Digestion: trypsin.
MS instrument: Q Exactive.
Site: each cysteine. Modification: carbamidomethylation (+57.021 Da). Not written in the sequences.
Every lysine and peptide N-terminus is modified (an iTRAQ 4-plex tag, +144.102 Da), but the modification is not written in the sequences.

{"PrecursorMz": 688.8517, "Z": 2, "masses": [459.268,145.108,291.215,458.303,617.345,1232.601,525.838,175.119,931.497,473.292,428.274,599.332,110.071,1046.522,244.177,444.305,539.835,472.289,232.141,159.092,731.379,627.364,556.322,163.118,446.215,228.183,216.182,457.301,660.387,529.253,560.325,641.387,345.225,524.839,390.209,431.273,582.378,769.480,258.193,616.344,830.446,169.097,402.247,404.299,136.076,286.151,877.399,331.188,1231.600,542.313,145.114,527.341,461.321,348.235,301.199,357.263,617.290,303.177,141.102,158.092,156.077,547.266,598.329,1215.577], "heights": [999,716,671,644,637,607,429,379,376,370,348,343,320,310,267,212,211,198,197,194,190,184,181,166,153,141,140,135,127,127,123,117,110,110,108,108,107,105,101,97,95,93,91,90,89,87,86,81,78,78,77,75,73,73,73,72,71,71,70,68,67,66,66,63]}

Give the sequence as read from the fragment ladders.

With m/z 688.8517 and charge 2+, the precursor has a neutral mass of 1375.689 Da.

Starting from water plus a proton (19.018), the y series reads from the C-terminus:
y1 175.119: +156.101 = R
y2 303.177: +128.058 = Q
y3 402.247: +99.070 = V
y? 731.379: +329.132 = unidentified residues
y? 830.446: +99.067 = V
y? 931.497: +101.051 = T
y? 1046.522: +115.025 = D
The whole peptide (MH+) lies 330.17 above the last y ion, matching W with the terminal +144.10

b ladder from the N-terminus, baseline proton = 1.007:
b1 331.188: +330.181 = W with the terminal +144.10
b2 446.215: +115.027 = D
b3 547.266: +101.051 = T

Sequence with mass gaps: WDTV(329.132 Da)VQR.

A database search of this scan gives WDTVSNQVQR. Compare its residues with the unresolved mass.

The gap of 329.132 is SNQ, calculated 329.134.
Total: 1375.697 Da calculated, 1375.689 Da from the precursor.

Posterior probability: 99%
Peak annotations: 145.108 = intact tag | 158.092 = y1-NH3 | 159.092 = Imm-W | 175.119 = y1 | 286.151 = y2-NH3 | 303.177 = y2 | 331.188 = b1 | 402.247 = y3 | 446.215 = b2 | 529.253 = b3-H2O | 547.266 = b3 | 731.379 = y6 | 830.446 = y7 | 931.497 = y8 | 1046.522 = y9